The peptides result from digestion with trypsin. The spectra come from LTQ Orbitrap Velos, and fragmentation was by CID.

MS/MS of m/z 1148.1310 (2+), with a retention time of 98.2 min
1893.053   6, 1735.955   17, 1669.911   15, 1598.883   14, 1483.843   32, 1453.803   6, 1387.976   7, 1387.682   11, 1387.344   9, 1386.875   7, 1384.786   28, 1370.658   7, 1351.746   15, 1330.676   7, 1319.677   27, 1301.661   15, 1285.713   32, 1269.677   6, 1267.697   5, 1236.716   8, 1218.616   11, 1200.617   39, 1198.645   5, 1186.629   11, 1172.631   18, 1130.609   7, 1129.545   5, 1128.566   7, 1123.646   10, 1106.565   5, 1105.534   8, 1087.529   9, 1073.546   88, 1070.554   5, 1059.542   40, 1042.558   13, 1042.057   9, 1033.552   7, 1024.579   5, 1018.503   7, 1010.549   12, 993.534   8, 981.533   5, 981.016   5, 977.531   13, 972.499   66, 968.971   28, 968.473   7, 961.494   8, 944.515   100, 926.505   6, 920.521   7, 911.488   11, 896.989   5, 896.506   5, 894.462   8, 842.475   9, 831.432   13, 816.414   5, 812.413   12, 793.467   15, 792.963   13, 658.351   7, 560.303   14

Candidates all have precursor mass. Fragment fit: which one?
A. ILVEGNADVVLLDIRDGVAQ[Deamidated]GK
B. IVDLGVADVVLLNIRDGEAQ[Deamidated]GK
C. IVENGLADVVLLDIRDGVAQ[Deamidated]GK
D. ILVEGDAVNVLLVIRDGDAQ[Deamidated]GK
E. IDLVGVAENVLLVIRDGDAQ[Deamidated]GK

C, sequence IVENGLADVVLLDIRDGVAQ[Deamidated]GK. How many b and y ions does each candidate match? 18 for A, 1 for B, 21 for C, 8 for D and 9 for E.

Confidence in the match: probable, 90%
Interpreted peaks:
y9+: 944.515
y10+: 1059.542
y14+: 1483.843
y12+: 1285.713
y13+: 1384.786
y11+: 1172.631
b16+: 1735.955
y16+: 1669.911
b13+: 1351.746
y15+: 1598.883
y6+: 560.303
y19++: 977.531
y20++ M+1: 1042.558
y8+: 831.432
b10+: 1010.549
b8+: 812.413
b9+: 911.488
b11+: 1123.646
y20++: 1042.057
b10-NH3+: 993.534
b9-NH3+: 894.462
b12+: 1236.716
y18++: 920.521
y20-NH3++: 1033.552
y9-H2O+: 926.505
y12-H2O+: 1267.697
b17++: 896.989